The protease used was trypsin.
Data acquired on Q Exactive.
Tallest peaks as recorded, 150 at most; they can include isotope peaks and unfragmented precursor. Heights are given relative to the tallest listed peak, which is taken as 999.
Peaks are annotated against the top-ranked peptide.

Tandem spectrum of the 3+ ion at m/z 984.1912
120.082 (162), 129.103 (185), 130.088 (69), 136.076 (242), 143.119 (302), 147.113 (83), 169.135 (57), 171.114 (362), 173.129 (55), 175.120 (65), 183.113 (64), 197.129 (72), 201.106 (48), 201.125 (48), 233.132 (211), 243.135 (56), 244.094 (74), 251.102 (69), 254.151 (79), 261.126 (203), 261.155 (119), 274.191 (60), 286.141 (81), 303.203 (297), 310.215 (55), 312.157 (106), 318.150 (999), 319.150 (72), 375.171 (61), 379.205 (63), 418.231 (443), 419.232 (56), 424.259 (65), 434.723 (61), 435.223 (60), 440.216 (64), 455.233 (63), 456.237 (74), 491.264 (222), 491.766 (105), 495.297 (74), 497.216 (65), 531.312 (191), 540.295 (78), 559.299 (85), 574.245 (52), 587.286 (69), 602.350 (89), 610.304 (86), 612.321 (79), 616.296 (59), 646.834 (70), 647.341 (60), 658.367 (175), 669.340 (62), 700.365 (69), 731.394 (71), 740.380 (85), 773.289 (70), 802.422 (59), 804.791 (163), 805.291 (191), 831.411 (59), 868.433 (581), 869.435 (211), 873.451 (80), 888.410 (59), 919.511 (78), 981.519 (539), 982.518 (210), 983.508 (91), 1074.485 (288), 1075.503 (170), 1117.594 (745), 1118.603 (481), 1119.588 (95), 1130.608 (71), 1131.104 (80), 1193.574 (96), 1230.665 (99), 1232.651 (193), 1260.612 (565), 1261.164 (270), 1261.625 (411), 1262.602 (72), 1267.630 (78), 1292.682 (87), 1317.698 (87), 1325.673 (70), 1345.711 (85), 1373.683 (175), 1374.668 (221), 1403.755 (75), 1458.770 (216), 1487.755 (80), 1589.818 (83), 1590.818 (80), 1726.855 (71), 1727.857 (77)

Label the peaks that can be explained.
| m/z | ion |
|---|---|
| 318.150 | b3 |
| 1117.594 | y11 |
| 1118.603 | y11 iso1 |
| 418.231 | y4 |
| 171.114 | b2 |
| 143.119 | a2 |
| 303.203 | y3 |
| 1458.770 | y14 |
| 531.312 | y5 |
| 129.103 | y1-H2O |
| 120.082 | immonium F |
| 1230.665 | y12 |
| 602.350 | y6 |
| 559.299 | b6 |
| 1345.711 | y13 |
| 147.113 | y1 |
| 1589.818 | y15 |
| 286.141 | internal LN[Deamidated]G |
| 1590.818 | y15 iso1 |
| 1131.104 | y21-NH3²⁺ iso1 |
| 873.451 | y9 |
| 254.151 | b3-CH4SO |
| 1727.857 | y16 iso1 |
| 244.094 | internal GAD |
| 319.150 | b3 iso1 |
| 731.394 | y7 |
| 1130.608 | y21-NH3²⁺ |
| 1726.855 | y16 |
| 587.286 | internal PFAAEA |
| 130.088 | y1-NH3 |
| 497.216 | internal HMLD |
| 424.259 | b5-CH4SO |
| 440.216 | internal DQPV |
| 802.422 | y8 |
| 419.232 | y4 iso1 |
| 310.215 | internal PVI |
| 201.106 | y4-NH3²⁺ |

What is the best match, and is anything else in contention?
GIM[Oxidation]LGADQPVILHMLDIPFAAEALN[Deamidated]GVK
Confidence in the match: strong, 95%

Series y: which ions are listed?
y1, y3, y4, y5, y6, y7, y8, y9, y11, y12, y13, y14, y15 and y16.